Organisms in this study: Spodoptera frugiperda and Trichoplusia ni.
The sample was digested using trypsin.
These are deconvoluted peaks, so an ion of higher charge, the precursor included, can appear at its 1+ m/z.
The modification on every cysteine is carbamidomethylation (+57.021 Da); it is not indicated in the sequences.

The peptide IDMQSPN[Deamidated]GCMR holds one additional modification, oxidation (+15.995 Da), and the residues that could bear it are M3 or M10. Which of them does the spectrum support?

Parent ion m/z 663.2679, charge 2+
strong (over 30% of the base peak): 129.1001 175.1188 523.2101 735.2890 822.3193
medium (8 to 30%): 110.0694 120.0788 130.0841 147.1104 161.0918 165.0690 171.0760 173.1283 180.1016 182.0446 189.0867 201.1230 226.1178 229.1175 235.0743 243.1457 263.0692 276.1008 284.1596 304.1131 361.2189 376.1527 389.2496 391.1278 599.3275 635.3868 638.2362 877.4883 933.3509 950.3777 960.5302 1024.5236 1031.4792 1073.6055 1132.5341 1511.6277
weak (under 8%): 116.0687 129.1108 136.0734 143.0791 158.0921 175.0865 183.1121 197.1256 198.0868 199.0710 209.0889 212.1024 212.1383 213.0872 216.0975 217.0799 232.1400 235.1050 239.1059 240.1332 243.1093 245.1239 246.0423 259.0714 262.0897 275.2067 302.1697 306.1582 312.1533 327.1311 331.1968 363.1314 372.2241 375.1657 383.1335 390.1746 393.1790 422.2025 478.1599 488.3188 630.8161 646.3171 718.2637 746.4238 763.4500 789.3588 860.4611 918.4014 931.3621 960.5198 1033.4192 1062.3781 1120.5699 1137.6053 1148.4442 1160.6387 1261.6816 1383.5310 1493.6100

The site is M3, and the peptide is written IDM[Oxidation]QSPN[Deamidated]GCMR. With the modification on M3 there is a fit to y4 at 523.2101, y6 at 735.2890 and y7 at 822.3193; with it on M10 there is not.

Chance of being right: 99%
Assignments: 158.09 y1-NH3; 175.12 y1; 201.12 a2; 229.12 b2; 306.16 y2; 312.15 b3-CH4SO; 363.13 int M[Oxidation]QS; 376.15 b3; 391.13 int DM[Oxidation]Q; 478.16 int DM[Oxidation]QS; 523.21 y4; 638.24 y5; 718.26 y6-NH3; 735.29 y6; 822.32 y7; 933.35 y8-NH3; 950.38 y8; 1033.42 y9-CH4SO; 1148.44 y10-CH4SO